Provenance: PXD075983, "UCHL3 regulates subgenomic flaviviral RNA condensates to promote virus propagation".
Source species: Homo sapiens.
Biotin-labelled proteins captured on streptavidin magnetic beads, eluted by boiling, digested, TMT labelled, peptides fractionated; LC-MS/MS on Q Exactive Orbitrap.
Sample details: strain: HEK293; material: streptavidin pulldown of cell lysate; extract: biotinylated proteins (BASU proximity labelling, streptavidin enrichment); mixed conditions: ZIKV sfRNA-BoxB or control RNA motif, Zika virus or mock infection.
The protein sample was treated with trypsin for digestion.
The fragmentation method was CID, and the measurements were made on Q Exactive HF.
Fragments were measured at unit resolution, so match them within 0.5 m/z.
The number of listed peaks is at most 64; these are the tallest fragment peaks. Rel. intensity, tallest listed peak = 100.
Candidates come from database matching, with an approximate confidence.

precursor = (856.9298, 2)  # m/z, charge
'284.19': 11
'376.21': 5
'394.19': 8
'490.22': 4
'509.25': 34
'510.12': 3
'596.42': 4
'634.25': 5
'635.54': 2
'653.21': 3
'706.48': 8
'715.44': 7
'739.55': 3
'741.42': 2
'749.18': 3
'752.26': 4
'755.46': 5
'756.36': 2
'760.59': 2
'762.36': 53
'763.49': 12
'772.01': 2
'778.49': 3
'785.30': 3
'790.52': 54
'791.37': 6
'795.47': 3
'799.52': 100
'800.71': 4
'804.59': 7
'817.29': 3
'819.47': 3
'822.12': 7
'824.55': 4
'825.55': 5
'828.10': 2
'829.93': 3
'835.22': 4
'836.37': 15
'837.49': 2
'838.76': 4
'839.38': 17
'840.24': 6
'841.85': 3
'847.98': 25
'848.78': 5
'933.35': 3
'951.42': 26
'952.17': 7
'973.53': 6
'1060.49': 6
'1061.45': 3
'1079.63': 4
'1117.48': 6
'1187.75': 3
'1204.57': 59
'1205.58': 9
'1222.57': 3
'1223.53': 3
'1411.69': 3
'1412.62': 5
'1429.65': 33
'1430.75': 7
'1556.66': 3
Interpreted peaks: 284.19 (y3 +PAP), 509.25 (y5 +PQ), 596.42 (y6 +S), 653.21 (y7 +G), 951.42 (y10 +PNS), 1079.63 (y11 +Q), 376.21 (b1 +[TMTpro]-A), 490.22 (b2 +N), 634.25 (b4 +GS), 762.36 (b5 +Q), 973.53 (b7 +PN), 1060.49 (b8 +S), 1117.48 (b9 +G), 1204.57 (b10 +S), 1429.65 (b12 +PQ), 394.19 (y4-H2O), 836.37 (y9-H2O), 933.35 (y10-H2O), 1411.69 (b12-H2O), 1412.62 (b12-NH3), 847.98 (p-H2O^2), 510.12 (y5+i), 763.49 (b5+i), 837.49 (y9-H2O+i), 1205.58 (b10+i), 1430.75 (b12+i)
Interpretation: [TMTpro]-ANGSQPNSGSPQPAP
Confidence: 0.99
Molecular formula: C65[13C]7H114N20[15N]2O26
Precursor error: +0.0 ppm
Share of listed intensity explained: 53%
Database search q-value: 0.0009
From protein: Transcription initiation factor TFIID subunit 6 (TAF6, P49848)
Organism: Homo sapiens
Order not shown by the fragments: G3-S4, P6-N7, P11-Q12, P13-P15